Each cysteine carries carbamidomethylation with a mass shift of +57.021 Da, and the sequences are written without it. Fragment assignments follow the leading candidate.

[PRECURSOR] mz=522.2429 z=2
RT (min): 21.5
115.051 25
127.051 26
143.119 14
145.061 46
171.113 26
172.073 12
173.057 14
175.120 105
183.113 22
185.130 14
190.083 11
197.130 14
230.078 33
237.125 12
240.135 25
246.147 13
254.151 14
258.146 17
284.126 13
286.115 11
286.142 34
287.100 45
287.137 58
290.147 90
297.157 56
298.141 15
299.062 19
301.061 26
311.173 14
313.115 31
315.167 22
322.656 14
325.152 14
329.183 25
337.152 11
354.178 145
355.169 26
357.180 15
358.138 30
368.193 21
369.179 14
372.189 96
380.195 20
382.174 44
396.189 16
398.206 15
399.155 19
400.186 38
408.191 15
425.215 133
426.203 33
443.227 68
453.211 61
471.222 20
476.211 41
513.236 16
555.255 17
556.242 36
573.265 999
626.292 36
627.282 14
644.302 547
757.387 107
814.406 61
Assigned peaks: 175.12 is y1 +R | 290.15 is y2 +D | 476.21 is y4 +GE | 573.27 is y5 +P | 287.14 is y5++ | 644.30 is y6 +A | 322.66 is y6++ | 757.39 is y7 +L | 814.41 is y8 +G | 115.05 is b2 +GG | 230.08 is b3 +N(+0.98) | 287.10 is b4 +G | 400.19 is b5 +L | 471.22 is b6 +A | 555.26 is y5-H2O | 556.24 is y5-NH3 | 626.29 is y6-H2O | 627.28 is y6-NH3 | 382.17 is b5-H2O | 453.21 is b6-H2O | 372.19 is a5 | 443.23 is a6 | 513.24 is p-H2O++ | 143.12 is internal GL-CO | 145.06 is internal GN(+0.98)-CO | 171.11 is internal GL | 173.06 is internal GN(+0.98) | 185.13 is internal LA | 284.13 is internal PGE | 286.14 is internal N(+0.98)GL | 357.18 is internal N(+0.98)GLA | 399.16 is internal PGED
Best match: GGN(+0.98)GLAPGEDR - 99%
PTMs: deamidation on N3
Elemental formula: C41H66N14O18
Calculated monoisotopic mass: 1042.4680 Da
Explained intensity: 76%
Protein's organism: Homo sapiens

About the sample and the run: Source species: Homo sapiens. Proteins were subjected to digestion with trypsin. Fragmentation | HCD.